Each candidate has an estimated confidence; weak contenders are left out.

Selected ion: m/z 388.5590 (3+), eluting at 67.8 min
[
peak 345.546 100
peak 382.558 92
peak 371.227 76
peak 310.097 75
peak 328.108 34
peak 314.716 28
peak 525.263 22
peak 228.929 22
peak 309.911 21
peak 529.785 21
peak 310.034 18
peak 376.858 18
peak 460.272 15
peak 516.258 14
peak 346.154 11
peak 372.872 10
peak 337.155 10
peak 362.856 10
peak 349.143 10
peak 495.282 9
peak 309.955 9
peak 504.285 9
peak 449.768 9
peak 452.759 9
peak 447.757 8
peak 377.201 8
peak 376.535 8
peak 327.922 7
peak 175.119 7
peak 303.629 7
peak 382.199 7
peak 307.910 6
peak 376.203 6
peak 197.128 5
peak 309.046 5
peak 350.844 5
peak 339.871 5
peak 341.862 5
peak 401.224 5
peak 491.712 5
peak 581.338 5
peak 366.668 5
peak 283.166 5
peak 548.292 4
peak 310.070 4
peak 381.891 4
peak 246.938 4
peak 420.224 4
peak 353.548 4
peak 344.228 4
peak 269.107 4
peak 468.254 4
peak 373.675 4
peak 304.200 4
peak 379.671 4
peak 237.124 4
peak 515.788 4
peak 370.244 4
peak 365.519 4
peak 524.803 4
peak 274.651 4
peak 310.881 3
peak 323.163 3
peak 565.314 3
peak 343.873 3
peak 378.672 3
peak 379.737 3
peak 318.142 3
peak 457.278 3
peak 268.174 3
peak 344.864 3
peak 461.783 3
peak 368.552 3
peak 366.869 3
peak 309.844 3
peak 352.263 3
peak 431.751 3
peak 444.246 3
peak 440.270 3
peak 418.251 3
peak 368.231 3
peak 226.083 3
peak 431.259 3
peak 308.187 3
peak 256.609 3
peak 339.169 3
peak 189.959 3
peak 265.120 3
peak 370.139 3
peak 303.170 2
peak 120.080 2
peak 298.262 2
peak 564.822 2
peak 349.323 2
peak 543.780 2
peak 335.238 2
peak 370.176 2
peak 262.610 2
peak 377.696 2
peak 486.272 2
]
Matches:
1. EIRSIFSRR (prob. 80%)
2. something else (prob. 20%)
Neutral mass: 1162.655 Da
Assignments: 120.080 = imm F, 175.119 = y(1), 274.651 = y(4)-NH3²⁺, 283.166 = y(4)²⁺, 345.546 = y(8)³⁺, 382.558 = precursor-H2O³⁺, 401.224 = y(3)-NH3, 418.251 = y(3), 452.759 = y(7)-NH3²⁺, 468.254 = b(4)-H2O, 486.272 = b(4), 495.282 = b(8)²⁺, 548.292 = y(4)-NH3, 565.314 = y(4), 581.338 = b(5)-H2O

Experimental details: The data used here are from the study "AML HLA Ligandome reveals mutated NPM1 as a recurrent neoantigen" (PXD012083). The sample is from Homo sapiens. Recorded for this sample: material: peripheral blood mononuclear cells; clinical group: acute myeloid leukemia; extract: HLA-bound peptides (immunoprecipitation). Keep in mind that nobody digested this sample with a protease before measuring it. Fragmentation by CID.